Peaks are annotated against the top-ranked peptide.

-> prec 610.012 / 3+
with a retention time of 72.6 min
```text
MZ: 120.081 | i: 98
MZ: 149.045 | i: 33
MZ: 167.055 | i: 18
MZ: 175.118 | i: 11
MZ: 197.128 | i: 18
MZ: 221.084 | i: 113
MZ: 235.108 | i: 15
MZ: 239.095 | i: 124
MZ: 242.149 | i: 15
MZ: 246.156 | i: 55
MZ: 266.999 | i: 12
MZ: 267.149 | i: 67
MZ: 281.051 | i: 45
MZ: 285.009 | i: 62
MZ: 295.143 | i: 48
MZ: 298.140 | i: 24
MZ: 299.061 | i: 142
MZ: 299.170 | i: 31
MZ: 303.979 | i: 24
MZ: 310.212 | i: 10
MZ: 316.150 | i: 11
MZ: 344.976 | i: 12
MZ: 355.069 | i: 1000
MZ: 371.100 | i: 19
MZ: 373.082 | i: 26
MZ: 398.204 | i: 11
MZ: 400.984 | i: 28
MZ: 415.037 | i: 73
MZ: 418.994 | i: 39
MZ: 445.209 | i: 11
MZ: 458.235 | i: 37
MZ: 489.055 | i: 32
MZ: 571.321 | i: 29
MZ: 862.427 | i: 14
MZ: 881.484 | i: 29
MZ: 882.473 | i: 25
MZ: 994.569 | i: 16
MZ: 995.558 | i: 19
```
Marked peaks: y(1) at 175.118; y(2) at 246.156; y(4) at 458.235; y(5) at 571.321; y(8) at 881.484; y(9) at 994.569; b(2) at 295.143; a(2) at 267.149; immonium F at 120.081
Best candidate: FFLQGIQLNT[-18.0106]ILPDAR (confidence 35%)

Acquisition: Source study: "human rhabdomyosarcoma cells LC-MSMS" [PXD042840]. Organism of origin: Homo sapiens. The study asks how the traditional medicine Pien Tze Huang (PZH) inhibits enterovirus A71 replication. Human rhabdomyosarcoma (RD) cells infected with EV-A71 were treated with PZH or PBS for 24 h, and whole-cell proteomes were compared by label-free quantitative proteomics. Sample conditions: strain: RD cell line; EV-A71 strain H; material: cells; medium: DMEM with 2% FBS; treatment: EV-A71 infection + Pien Tze Huang; dose: 20 µg/mL Pien Tze Huang; MOI 0.01; time: 24 h. Proteolytic enzyme: trypsin. Tandem mass spectra were obtained on Q Exactive HF by means of HCD fragmentation.